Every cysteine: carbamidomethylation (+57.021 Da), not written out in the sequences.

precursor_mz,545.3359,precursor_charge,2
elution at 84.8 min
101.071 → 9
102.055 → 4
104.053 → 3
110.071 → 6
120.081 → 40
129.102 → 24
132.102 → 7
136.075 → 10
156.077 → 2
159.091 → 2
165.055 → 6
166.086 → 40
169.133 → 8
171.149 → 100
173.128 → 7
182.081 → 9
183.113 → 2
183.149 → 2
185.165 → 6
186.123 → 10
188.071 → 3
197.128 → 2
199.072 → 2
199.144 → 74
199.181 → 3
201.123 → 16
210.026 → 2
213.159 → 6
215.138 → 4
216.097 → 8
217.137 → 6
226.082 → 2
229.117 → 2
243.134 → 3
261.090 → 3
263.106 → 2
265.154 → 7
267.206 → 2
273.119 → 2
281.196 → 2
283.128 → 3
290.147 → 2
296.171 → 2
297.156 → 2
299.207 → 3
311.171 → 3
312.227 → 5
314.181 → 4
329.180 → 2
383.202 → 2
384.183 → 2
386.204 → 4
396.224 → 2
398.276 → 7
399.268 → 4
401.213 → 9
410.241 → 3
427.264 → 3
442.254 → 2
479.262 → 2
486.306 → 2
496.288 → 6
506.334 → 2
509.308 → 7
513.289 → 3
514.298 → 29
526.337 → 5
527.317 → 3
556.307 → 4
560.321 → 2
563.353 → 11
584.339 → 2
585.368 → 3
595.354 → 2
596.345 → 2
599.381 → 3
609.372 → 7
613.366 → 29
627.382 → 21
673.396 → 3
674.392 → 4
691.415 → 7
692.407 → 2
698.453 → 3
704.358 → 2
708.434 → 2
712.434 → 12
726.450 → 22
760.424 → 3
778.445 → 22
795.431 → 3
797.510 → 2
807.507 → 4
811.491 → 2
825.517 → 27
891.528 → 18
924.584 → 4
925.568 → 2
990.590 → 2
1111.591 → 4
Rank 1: VVISQGKIVF
How sure: 0.99
Formula: C52H88N12O13
Theoretical neutral mass: 1088.6594 Da
Mass error: -2.0 ppm
Bond coverage: 9 of 9
Source protein: Dihydropyrimidinase-related protein 1 (CRMP1, Q14194)
Protein's organism: Homo sapiens
Measured neutral mass: 1088.657 Da
Peak labels:
166.086,y1
265.154,y2
506.334,y4
563.353,y5
691.415,y6
778.445,y7
891.528,y8
990.590,y9
199.144,b2
312.227,b3
527.317,b5
584.339,b6
712.434,b7
825.517,b8
924.584,b9
509.308,b5-H2O
807.507,b8-H2O
171.149,a2
173.128,internal-IS-CO
183.113,internal-IS-H2O
185.165,internal-VI-CO
186.123,internal-GK
201.123,internal-IS
213.159,internal-VI
216.097,internal-SQ
273.119,internal-SQG
299.207,internal-GKI
311.171,internal-ISQ-H2O
314.181,internal-QGK
329.180,internal-ISQ
386.204,internal-ISQG
398.276,internal-GKIV
401.213,internal-SQGK
427.264,internal-QGKI
101.071,immonium Q
120.081,immonium F

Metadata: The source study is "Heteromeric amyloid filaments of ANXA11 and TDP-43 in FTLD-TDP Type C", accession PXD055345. The sample under study is from Homo sapiens. Recorded for this sample: material: prefrontal cortex, sarkosyl-insoluble filament extract; clinical group: FTLD-TDP type C; extract: sarkosyl-insoluble, chymotrypsin digest; fraction: 2. Protease: chymotrypsin. Peptides were fragmented with HCD and the spectra were recorded on Q Exactive Plus.